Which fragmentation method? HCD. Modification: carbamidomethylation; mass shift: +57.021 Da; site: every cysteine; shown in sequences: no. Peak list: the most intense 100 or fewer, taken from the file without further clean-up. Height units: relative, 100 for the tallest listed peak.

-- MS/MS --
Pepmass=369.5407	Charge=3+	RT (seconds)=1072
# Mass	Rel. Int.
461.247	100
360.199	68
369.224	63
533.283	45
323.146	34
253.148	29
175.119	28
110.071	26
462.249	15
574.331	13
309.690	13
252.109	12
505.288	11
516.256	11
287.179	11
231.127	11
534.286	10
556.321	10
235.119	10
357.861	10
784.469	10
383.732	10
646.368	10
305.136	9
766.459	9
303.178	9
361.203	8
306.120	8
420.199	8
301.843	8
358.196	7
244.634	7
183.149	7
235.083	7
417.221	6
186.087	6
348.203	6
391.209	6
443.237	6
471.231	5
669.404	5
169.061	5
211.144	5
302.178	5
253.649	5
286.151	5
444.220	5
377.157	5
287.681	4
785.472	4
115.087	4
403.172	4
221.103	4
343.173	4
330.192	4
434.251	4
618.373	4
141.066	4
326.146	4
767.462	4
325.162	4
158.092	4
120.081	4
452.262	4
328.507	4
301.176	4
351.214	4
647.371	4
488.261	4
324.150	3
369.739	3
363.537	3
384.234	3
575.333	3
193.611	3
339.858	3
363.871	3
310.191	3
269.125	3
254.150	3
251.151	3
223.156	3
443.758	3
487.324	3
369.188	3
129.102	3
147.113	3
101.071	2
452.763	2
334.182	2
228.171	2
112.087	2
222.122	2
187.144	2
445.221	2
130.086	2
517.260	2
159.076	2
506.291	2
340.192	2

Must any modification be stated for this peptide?
No, none to report.

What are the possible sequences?
ANHPLLTGQR (0.99)

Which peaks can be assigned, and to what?
101.071 [Q immonium], 110.071 [H immonium], 112.087 [R-NH3 immonium], 141.066 [TG-H2O internal], 158.092 [a2], 159.076 [TG internal], 169.061 [b2-NH3], 175.119 [y1], 183.149 [PL-CO internal], 186.087 [b2], 211.144 [PL internal], 222.122 [y4-H2O++], 231.127 [y4++], 235.119 [HP internal], 252.109 [NH internal], 286.151 [y2-NH3], 303.178 [y2], 305.136 [b3-H2O], 306.120 [b3-NH3], 323.146 [b3], 324.150 [b3 13C], 343.173 [y3-NH3], 348.203 [HPL internal], 360.199 [y3], 361.203 [y3 13C], 363.537 [precursor-H2O+++], 363.871 [precursor-H2O+++ 13C], 383.732 [y7-H2O++], 384.234 [y7-H2O++ 13C], 403.172 [b4-NH3], 420.199 [b4], 443.237 [y4-H2O], 444.220 [y4-NH3], 445.221 [y4-NH3 13C], 452.262 [y8-H2O++], 452.763 [y8-H2O++ 13C], 461.247 [y4], 462.249 [NHPL internal], 505.288 [a5], 506.291 [a5 13C], 516.256 [b5-NH3], 517.260 [b5-NH3 13C], 533.283 [b5], 534.286 [b5 13C], 556.321 [y5-H2O], 574.331 [y5], 575.333 [y5 13C], 618.373 [a6], 646.368 [b6], 647.371 [b6 13C], 669.404 [y6-H2O], 766.459 [y7-H2O], 767.462 [y7-H2O 13C], 784.469 [y7], 785.472 [y7 13C]

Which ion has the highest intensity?
Identity of m/z 461.247: y4 - the last 4 residues (TGQR), charge 1+.

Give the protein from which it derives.
V-type proton ATPase catalytic subunit A (ATP6V1A, P38606), residues 223 to 232.

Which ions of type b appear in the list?
b2, b3, b4, b5 and b6.